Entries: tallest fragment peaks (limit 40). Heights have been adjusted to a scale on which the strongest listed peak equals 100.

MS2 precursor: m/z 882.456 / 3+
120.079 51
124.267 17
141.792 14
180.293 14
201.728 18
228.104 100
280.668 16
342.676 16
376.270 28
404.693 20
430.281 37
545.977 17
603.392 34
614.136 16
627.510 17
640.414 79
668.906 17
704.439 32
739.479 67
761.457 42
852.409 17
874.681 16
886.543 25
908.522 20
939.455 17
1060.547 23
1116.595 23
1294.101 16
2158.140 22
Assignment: (+229.16)-SLPIVFDDFVDMEFGTGAVK(+229.16)
Match confidence: fairly confident
Intensity explained: 53%
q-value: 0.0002
Source protein: Valine--tRNA ligase (Vars1, Q9Z1Q9)
Protein positions: 571-590
Observed mass: 2644.346 Da
Residues whose order the peaks leave open: S1-L2, P3-I4, F9-E13, G17-V19
Fragment annotation: 120.079 -> Imm-F, 376.270 -> y1, 430.281 -> b2, 603.392 -> y4, 640.414 -> b4, 704.439 -> y5, 739.479 -> b5, 761.457 -> y6, 886.543 -> b6, 908.522 -> y7, 1116.595 -> b8

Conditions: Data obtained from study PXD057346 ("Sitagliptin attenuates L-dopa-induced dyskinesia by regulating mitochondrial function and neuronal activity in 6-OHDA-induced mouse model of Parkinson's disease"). The sample is from Mus musculus. Experimental condition: run type: fraction series; material: striatum; mixed conditions: vehicle + L-dopa and sitagliptin + L-dopa; fraction: fraction 07. For digestion, trypsin was used. Acquisition: HCD on Orbitrap Exploris 240.